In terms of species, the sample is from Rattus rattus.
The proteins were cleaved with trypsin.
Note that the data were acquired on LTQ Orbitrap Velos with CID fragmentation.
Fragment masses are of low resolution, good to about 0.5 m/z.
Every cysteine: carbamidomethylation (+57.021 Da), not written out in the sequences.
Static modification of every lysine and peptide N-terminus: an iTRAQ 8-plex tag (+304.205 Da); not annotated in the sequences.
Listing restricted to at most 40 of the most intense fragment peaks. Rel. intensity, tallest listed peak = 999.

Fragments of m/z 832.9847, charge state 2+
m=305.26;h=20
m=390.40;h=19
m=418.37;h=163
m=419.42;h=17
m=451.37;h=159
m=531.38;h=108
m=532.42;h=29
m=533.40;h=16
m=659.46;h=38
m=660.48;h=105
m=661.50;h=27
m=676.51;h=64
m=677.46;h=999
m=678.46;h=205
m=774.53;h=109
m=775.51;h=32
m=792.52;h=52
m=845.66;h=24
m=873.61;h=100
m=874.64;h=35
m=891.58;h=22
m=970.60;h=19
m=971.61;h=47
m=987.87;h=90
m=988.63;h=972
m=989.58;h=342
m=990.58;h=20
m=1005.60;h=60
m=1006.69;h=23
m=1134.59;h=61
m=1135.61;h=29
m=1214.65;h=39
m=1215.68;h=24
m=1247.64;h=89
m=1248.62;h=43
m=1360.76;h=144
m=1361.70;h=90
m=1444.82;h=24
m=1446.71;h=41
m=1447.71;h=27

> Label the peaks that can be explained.
y3 at 677.46, b6 at 988.63, b6+i at 989.58, y3+i at 678.46, b1 at 418.37, y1 at 451.37, b4 at 774.53, b2 at 531.38, b3 at 660.48, b5 at 873.61, y8 at 1247.64, y7 at 1134.59, y6 at 1005.60, y4 at 792.52, b6-NH3 at 971.61, y8+i at 1248.62, b8 at 1214.65, y3-H2O at 659.46, b5+i at 874.64, b2+i at 532.42, y7+i at 1135.61, b3+i at 661.50, a5 at 845.66, b8+i at 1215.68, y6+i at 1006.69, y5 at 891.58, b6-H2O at 970.60, a1 at 390.40, b1+i at 419.42

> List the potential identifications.
LIENVDPEK, probability 0.99

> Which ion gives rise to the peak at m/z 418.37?
Assignment for m/z 418.37: b1, i.e. the first residue (L), charge 1+.

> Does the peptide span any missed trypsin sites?
It has none.

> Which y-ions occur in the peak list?
y1, y3, y4, y5, y6, y7 and y8.

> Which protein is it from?
Gamma-soluble NSF attachment protein (Napg, A6IXL2, Rattus norvegicus), residues 124 to 132; the same sequence is also encoded elsewhere (other genes: 1).